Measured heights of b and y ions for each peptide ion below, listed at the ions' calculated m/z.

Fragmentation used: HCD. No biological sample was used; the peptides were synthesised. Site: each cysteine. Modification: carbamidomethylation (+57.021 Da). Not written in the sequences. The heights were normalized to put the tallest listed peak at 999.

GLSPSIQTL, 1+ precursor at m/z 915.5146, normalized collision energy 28
132.102	42	y1
258.145	65	b3
355.198	33	b4
361.208	171	y3
442.230	78	b5
474.292	40	y4
555.314	282	b6
658.377	999	y6
683.372	193	b7
745.409	215	y7
784.420	180	b8

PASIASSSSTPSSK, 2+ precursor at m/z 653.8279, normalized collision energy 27
147.113	44	y1
169.097	440	b2
234.145	37	y2
256.129	436	b3
321.177	23	y3
369.213	296	b4
418.230	425	y4
440.250	277	b5
519.277	59	y5
526.267	16	y11(2+)
527.282	58	b6
569.783	25	y12(2+)
606.309	96	y6
614.314	20	b7
693.341	182	y7
701.346	15	b8
780.373	255	y8
788.378	17	b9
867.405	809	y9
889.426	53	b10
938.443	999	y10
1051.527	180	y11
1138.559	556	y12
1160.543	14	b13
1209.596	154	y13

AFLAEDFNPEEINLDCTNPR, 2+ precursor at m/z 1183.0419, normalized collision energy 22
175.119	26	y1
219.113	49	b2
272.172	286	y2
332.197	101	b3
386.215	91	y3
403.234	86	b4
487.262	67	y4
532.277	123	b5
647.293	305	y5
647.304	305	b6
729.338	30	y12(2+)
762.320	272	y6
794.372	222	b7
859.894	20	y14(2+)
875.404	92	y7
908.415	459	b8
981.929	57	y16(2+)
989.447	530	y8
1017.447	138	y17(2+)
1073.989	71	y18(2+)
1102.531	236	y9
1134.510	57	b10
1147.523	21	y19(2+)
1231.574	111	y10
1263.553	159	b11
1360.616	60	y11
1376.637	196	b12
1457.669	999	y12
1490.680	43	b13
1571.712	275	y13
1603.764	113	b14
1718.780	125	y14
1718.791	125	b15
1833.807	58	y15
1962.850	35	y16

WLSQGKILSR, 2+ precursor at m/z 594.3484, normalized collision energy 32
175.119	84	y1
262.151	68	y2
300.171	225	b2
337.221	16	y6(2+)
375.235	107	y3
387.203	69	b3
444.767	570	y8(2+)
488.319	162	y4
501.309	307	y9(2+)
616.414	60	y5
673.436	335	y6
700.378	11	b6
801.494	162	y7
813.462	27	b7
888.526	999	y8
926.546	12	b8
1001.610	110	y9

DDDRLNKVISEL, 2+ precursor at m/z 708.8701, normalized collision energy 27
132.102	148	y1
261.145	138	y2
348.177	495	y3
429.209	109	b7(2+)
461.261	245	y4
478.743	459	b8(2+)
502.189	67	b4
535.285	704	b9(2+)
536.330	280	y9(2+)
560.329	82	y5
578.801	244	b10(2+)
593.843	999	y10(2+)
615.273	105	b5
643.323	846	b11(2+)
651.357	461	y11(2+)
688.424	86	y6
729.316	351	b6
857.411	436	b7
956.480	673	b8
1069.564	687	b9
1156.596	105	b10

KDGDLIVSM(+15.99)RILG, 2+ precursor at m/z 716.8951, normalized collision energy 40
189.123	143	y2
244.129	759	b2
301.151	385	b3
396.226	35	y7(2+)
416.178	999	b4
458.309	359	y4
529.262	535	b5
566.295	61	b10(2+)
605.344	42	y5
622.837	28	b11(2+)
642.346	303	b6
692.376	284	y6
741.414	106	b7
791.444	381	y7
904.528	165	y8
1017.612	52	y9
1189.661	58	y11

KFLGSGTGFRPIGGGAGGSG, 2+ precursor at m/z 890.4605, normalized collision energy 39
163.071	184	y2
276.171	473	b2
389.255	284	b3
519.216	181	y8
729.353	888	y10
885.454	217	y11
1032.522	186	y12
1089.544	460	y13
1190.591	221	y14
1247.613	609	y15
1334.645	421	y16
1391.666	999	y17
1504.750	383	y18

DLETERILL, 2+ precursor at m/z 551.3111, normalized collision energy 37
132.102	168	y1
229.118	370	b2
245.186	107	y2
358.161	33	b3
372.680	19	b6(2+)
514.371	164	y4
643.414	203	y5
744.352	320	b6
744.461	735	y6
857.436	153	b7
873.504	999	y7
970.520	43	b8

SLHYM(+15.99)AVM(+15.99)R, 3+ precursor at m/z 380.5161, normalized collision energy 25
175.119	123	y1
201.123	104	b2
211.115	72	y3(2+)
246.634	39	y4(2+)
322.154	999	y2
324.644	277	b5(2+)
338.182	411	b3
360.163	100	b6(2+)
401.683	36	y6(2+)
421.223	534	y3
470.212	550	y7(2+)
492.260	575	y4
501.246	197	b4
526.754	233	y8(2+)
639.295	61	y5
648.281	269	b5
719.318	393	b6
802.359	113	y6

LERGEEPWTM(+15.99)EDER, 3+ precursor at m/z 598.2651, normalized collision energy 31
175.119	100	y1
243.134	25	b2
293.153	16	b5(2+)
304.162	529	y2
348.137	40	y5(2+)
357.674	67	b6(2+)
398.661	171	y6(2+)
399.235	29	b3
406.201	390	b7(2+)
419.188	127	y3
456.257	12	b4
499.241	125	b8(2+)
540.227	192	y8(2+)
548.231	288	y4
549.764	88	b9(2+)
585.299	215	b5
695.266	453	y5
714.342	999	b6
796.314	692	y6
811.394	205	b7
840.352	17	y13(2+)
982.393	116	y7
997.474	204	b8
1079.446	27	y8
1098.521	32	b9